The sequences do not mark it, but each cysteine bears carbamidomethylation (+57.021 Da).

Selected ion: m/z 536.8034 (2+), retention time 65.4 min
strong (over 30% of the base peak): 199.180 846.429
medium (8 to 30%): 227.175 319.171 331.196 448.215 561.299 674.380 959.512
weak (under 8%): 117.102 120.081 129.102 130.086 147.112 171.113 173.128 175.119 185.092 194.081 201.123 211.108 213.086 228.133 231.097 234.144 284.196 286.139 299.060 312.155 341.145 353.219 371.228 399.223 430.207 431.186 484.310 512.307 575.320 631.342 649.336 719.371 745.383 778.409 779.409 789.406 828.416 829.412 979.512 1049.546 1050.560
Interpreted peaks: 171.113 internal-IG; 175.119 y1; 199.180 a2; 227.175 b2; 284.196 b3; 286.139 internal-IGD; 319.171 y3; 371.228 a4; 399.223 b4; 430.207 y4-H2O; 431.186 y4-NH3; 448.215 y4; 484.310 a5; 512.307 b5; 561.299 y5; 674.380 y6; 789.406 y7; 828.416 y8-H2O; 829.412 y8-H2O isotope; 846.429 y8; 959.512 y9
Likeliest peptide: IIGDLIEGSR [secure]
Modifications: none; Theoretical neutral mass: 1071.5924 Da; Mass error: -0.2 ppm; Cleavages seen: 8 of 9; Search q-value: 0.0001; Protein: Ig-like domain-containing protein (MARPO_0023s0068, A0A2R6XCJ3)

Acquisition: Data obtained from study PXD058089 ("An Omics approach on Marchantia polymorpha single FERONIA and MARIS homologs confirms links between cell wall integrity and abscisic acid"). The specimen is from Marchantia polymorpha. Recorded for this sample: run type: fraction series; material: thallus with rhizoids; pooled conditions: Tak-1, Tak-2, Mpfer-1, Mpmri-1; extract: strong cation exchange fractionation; fraction: SCX fraction 7. The enzyme used for digestion was trypsin. The mass spectrometer used was Q Exactive Plus, with HCD as the fragmentation method.